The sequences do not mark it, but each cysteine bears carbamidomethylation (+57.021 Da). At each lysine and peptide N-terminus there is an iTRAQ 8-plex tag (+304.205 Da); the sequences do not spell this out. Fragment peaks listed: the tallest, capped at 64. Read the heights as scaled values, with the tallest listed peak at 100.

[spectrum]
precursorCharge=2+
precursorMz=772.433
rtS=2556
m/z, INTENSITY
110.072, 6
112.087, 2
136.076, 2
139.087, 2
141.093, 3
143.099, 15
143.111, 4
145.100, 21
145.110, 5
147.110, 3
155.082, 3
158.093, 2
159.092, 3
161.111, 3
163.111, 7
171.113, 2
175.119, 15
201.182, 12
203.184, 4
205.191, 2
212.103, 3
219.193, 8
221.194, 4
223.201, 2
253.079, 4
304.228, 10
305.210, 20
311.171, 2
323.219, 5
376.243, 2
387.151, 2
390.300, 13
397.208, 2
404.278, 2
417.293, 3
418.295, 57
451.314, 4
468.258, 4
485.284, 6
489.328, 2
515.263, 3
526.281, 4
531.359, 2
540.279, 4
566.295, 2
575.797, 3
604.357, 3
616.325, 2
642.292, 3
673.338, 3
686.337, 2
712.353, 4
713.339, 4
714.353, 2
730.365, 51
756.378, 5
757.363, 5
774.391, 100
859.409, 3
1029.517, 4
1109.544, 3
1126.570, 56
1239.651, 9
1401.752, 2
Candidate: IPGIENMPNVR [confident, 99%]
PTMs: only the fixed ones | Explained intensity: 44% | Bond coverage: 7 of 10 | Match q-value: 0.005 | Taxon: Penaeus vannamei | Residues the ladder does not order: G3-I4, P8-V10
Annotated peaks: 175.119 is y1, 485.284 is y4, 616.325 is y5, 730.365 is y6, 859.409 is y7, 1029.517 is y9, 515.263 is y9^2, 1126.570 is y10, 418.295 is b1, 158.093 is y1-NH3, 468.258 is y4-NH3, 713.339 is y6-NH3, 1109.544 is y10-NH3, 390.300 is a1, 155.082 is internal-PG, 171.113 is internal-GI, 212.103 is internal-PN, 311.171 is internal-PNV, 397.208 is internal-PGIE, 642.292 is internal-PGIENM, 112.087 is Imm-R-NH3

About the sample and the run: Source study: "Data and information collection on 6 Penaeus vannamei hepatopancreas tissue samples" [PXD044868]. The sample was taken from Penaeus vannamei. Conditions of this sample: material: hepatopancreas; treatment: white spot syndrome virus infection; time: 12 h post infection. Proteins were digested with trypsin. Recorded on Q Exactive HF.